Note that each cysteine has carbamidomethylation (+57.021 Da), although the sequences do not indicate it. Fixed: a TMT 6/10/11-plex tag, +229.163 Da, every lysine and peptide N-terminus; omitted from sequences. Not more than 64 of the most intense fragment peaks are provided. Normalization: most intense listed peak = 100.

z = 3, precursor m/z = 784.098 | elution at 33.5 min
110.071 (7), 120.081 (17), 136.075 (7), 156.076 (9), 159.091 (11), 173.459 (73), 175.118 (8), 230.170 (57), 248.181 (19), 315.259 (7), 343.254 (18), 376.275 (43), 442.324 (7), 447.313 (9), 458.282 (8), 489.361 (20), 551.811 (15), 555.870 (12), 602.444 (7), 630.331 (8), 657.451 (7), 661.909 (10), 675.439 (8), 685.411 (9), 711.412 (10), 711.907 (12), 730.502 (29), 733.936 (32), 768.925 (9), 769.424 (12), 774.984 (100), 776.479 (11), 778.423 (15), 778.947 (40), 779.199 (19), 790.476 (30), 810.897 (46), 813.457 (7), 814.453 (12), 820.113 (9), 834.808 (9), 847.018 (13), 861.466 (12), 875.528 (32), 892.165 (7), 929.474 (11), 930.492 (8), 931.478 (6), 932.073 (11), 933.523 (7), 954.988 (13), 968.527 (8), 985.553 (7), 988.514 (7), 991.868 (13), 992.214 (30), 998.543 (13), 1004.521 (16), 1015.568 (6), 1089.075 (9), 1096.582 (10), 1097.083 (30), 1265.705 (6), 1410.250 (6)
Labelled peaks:
m/z 376.275: y1 +K
m/z 489.361: y2 +L
m/z 602.444: y3 +L
m/z 730.502: y4 +Q
m/z 1265.705: y8
m/z 711.412: y9(2+) +R
m/z 768.925: y10(2+) +D
m/z 954.988: y13(2+) +NEE
m/z 1004.521: y14(2+) +V
m/z 343.254: b1 +L
m/z 442.324: b2 +V
m/z 685.411: b4 +NE
m/z 814.453: b5 +E
m/z 929.474: b6 +D
m/z 810.897: b11(2+)
m/z 931.478: b13(2+) +QL
m/z 315.259: a1
m/z 778.423: precursor-NH3(3+)
m/z 120.081: imm. F
m/z 159.091: imm. W
m/z 230.170: whole tag
m/z 769.424: y10(2+) 13C
Peptide matches:
1) LVNEEDRSWFDQLLK: 0.99
Modifications: only the fixed ones
Monoisotopic mass: 2349.2734 Da
Explained intensity: 35%
Backbone bonds with an ion: 10 of 14
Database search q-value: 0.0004
Taxon: Homo sapiens
Observed mass: 2349.272 Da

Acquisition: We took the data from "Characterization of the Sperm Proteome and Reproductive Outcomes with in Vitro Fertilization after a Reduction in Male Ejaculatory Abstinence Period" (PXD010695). Derived from Homo sapiens. Experimental condition: material: sperm from semen; clinical group: normal. The proteins were cleaved with trypsin. MS instrument: Orbitrap Fusion | fragmentation: HCD.